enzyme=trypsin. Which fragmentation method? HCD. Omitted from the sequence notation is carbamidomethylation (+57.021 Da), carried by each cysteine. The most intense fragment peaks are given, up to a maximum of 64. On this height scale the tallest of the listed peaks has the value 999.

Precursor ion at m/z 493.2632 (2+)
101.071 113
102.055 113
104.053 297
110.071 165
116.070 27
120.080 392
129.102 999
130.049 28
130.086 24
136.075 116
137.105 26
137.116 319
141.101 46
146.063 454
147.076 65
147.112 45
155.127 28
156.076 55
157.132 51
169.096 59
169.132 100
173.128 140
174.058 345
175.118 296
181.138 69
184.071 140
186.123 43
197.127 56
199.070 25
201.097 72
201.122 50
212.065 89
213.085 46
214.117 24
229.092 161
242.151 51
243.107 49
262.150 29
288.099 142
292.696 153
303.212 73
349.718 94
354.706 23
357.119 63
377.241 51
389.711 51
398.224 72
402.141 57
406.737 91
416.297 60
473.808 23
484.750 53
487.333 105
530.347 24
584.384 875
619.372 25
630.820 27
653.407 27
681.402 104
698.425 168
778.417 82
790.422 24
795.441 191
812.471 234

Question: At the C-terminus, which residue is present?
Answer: Residue: arginine (R).

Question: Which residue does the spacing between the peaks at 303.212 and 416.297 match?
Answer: Spacing 113.085 -> leucine or isoleucine (L/I), residue mass 113.084.

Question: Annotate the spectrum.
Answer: {"imm M": 104.053, "internal PA-CO": 141.101, "a1": 146.063, "internal PA": 169.096, "b1": 174.058, "y1": 175.118, "internal NN-CO": 201.097, "internal NN": 229.092, "b2": 288.099, "y5++": 292.696, "y2": 303.212, "y6++": 349.718, "y7-NH3++": 398.224, "b3": 402.141, "y7++": 406.737, "y3": 416.297, "precursor-NH3++": 484.750, "y4": 487.333, "y5": 584.384, "y6-NH3": 681.402, "y6": 698.425, "y7-NH3": 795.441, "y7": 812.471}

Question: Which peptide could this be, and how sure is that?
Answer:
1. [Acetyl]-MNNPAIKR [0.99]

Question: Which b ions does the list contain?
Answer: b1, b2 and b3.

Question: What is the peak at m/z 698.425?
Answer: Ion y6 is the peak at m/z 698.425: the last 6 residues (NPAIKR), charge 1+.

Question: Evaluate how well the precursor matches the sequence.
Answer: By calculation the m/z is 493.2660, which means an error of -5.7 ppm.